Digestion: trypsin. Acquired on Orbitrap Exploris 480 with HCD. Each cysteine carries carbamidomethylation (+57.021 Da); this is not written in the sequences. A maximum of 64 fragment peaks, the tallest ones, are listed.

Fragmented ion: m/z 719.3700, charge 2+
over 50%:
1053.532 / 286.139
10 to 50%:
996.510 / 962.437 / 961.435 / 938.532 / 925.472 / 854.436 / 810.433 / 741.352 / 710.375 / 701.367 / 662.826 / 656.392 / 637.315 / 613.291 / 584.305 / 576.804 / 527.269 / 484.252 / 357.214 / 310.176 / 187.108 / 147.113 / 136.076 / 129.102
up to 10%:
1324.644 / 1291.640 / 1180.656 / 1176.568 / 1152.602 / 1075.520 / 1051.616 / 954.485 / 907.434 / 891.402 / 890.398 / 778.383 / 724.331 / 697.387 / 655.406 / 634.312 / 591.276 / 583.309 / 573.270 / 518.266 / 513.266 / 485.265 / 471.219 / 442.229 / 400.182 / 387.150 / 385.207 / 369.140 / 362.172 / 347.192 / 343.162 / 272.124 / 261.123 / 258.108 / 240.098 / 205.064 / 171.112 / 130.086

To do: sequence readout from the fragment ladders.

Given a precursor m/z of 719.3700 and a charge of 2+, the neutral mass equals 1436.725 Da.

The y ladder begins at 19.018 (water plus a proton) and is read from the C-terminus:
y1 147.113: +128.095 = K
y3 347.192: +200.079 = tentatively A + E, order unknown
y4 484.252: +137.060 = H
y5 613.291: +129.039 = E
y6 741.352: +128.061 = Q
y7 854.436: +113.084 = L/I
y8 925.472: +71.036 = A
y9 996.510: +71.038 = A
y10 1053.532: +57.022 = G
y11 1152.602: +99.070 = V
y13 1324.644: +172.042 = tentatively D + G, order unknown
End of the y ladder to MH+: 113.09 = L/I

b ions: N-terminus first, starting mass one proton (1.007):
b2 171.112: +170.105 = tentatively A + V, or G + L/I, order unknown
b3 286.139: +115.027 = D
b4 385.207: +99.068 = V
b5 442.229: +57.022 = G
b6 513.266: +71.037 = A
b7 584.305: +71.039 = A
b8 697.387: +113.082 = L/I
b10 954.485: +257.098 = tentatively A + W, or C(+57.02) + P, or E + Q, order unknown

Given the precursor mass, the b ion at 171.112 and the y ion at 1324.644 break bonds that are 57.02 apart: G

Reading, N- to C-terminus: LGDVGAALQEH[200.079 Da]K (unresolved stretches are given as masses). Any L could be I.

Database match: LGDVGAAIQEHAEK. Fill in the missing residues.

200.079: AE, 200.080 by calculation
Whole peptide: calculated 1436.726 Da, measured 1436.725.

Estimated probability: 99%
Fragment annotation: {"147.113": "y1", "347.192": "y3", "484.252": "y4", "613.291": "y5", "741.352": "y6", "854.436": "y7", "925.472": "y8", "996.510": "y9", "1053.532": "y10", "527.269": "y10^2", "1152.602": "y11", "576.804": "y11^2", "634.312": "y12^2", "1324.644": "y13", "662.826": "y13^2", "171.112": "b2", "286.139": "b3", "385.207": "b4", "442.229": "b5", "513.266": "b6", "584.305": "b7", "697.387": "b8", "954.485": "b10", "129.102": "y1-18", "130.086": "y1-17", "724.331": "y6-17", "518.266": "y10-18^2", "637.315": "b13-18^2", "357.214": "a4", "240.098": "int QE-18", "258.108": "int QE", "272.124": "int GDV", "343.162": "int DVGA"}